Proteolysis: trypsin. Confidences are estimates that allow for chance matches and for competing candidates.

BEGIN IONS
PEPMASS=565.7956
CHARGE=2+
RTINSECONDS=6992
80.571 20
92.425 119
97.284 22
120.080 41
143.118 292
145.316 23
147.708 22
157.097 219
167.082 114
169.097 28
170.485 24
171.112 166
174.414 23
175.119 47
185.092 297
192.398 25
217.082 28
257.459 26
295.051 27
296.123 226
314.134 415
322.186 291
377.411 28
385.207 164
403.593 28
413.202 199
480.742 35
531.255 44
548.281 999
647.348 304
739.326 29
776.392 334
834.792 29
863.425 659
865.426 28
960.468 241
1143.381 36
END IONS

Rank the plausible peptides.
VAPSEVPEFR
Confidence in the match: 0.99

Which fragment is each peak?
120.080: immonium F
143.118: a2
157.097: PS-CO internal
167.082: PS-H2O internal
169.097: AP internal
171.112: b2
175.119: y1
185.092: PS internal
217.082: SE internal
296.123: PSE-H2O internal
314.134: PSE internal
322.186: y2
413.202: PSEV internal
480.742: y8^2+
531.255: y4-NH3
548.281: y4
647.348: y5
776.392: y6
863.425: y7
960.468: y8

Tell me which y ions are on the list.
y1, y2, y4, y5, y6, y7 and y8.

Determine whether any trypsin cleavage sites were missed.
None present.

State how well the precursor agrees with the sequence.
The m/z calculates to 565.7957, so the error is -0.1 ppm.